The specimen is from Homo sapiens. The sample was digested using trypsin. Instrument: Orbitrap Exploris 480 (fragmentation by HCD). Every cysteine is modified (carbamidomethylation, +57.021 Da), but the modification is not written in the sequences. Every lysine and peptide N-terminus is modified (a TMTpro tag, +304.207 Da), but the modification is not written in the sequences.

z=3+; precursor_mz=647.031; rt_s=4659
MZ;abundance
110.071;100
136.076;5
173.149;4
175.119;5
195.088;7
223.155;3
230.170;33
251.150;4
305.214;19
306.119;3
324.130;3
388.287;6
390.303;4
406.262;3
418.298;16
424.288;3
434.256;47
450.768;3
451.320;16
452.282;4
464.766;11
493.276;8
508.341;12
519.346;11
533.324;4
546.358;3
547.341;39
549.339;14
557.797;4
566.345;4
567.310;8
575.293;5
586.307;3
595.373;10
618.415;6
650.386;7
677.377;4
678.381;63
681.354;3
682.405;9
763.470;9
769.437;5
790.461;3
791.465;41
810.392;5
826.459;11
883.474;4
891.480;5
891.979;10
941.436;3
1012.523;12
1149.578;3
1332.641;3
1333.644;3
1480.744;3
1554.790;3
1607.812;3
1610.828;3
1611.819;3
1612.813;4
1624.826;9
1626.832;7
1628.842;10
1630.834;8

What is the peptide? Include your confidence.
#1 FDNEMKDK (high, 99%)

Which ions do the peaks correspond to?
y1 at 451.320, y2 at 566.345, b1 at 452.282, b2 at 567.310, b3 at 681.354, b4 at 810.392, b5 at 941.436, y6-NH3^2 at 678.381, a1 at 424.288, whole tag at 305.214
Probable second peptide in the scan: LMELHGEGSSSGK, charge 3, m/z 647.35; its peaks: y2 at 508.341, b2 at 549.339, y3 at 595.373, y4 at 682.405, y5 at 769.437, b4 at 791.465, y6 at 826.459, y8 at 1012.523, y9 at 1149.578